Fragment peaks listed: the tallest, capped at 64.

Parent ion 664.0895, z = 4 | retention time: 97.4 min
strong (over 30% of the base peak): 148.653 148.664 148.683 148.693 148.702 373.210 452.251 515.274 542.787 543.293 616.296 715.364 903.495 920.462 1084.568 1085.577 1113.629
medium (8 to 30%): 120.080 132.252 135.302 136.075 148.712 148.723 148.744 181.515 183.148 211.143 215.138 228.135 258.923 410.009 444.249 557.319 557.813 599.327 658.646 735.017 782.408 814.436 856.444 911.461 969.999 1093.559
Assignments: y3 373.210; y4 444.249; y6 616.296; y7 715.364; y8 814.436; b2 228.135; b14^2+ 782.408; b16^2+ 920.462; b17^2+ 969.999; b16-H2O^2+ 911.461; Imm-F 120.080
What it could be:
- INILHSEDLGKDVEFEVVGDAPEK (prob. 0.90)
Bonds covered: 7 of 23
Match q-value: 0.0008
Taxon: Homo sapiens
Measured neutral mass: 2652.329 Da
Peptide ends: one end was not made by the enzyme
Residues whose order the peaks leave open: I1-N2, I3-E14, F15-E16, G19-D20, P22-K24

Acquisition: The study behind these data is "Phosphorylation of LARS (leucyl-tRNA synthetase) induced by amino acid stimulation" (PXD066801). This one is from Homo sapiens. Experimental condition: strain: HEK293T; material: cells; genotype: overexpression of FLAG-tagged LARS; extract: anti-FLAG affinity purification, in-gel digest of LARS band. Proteins were digested with trypsin. What were the spectra measured on? Orbitrap Eclipse.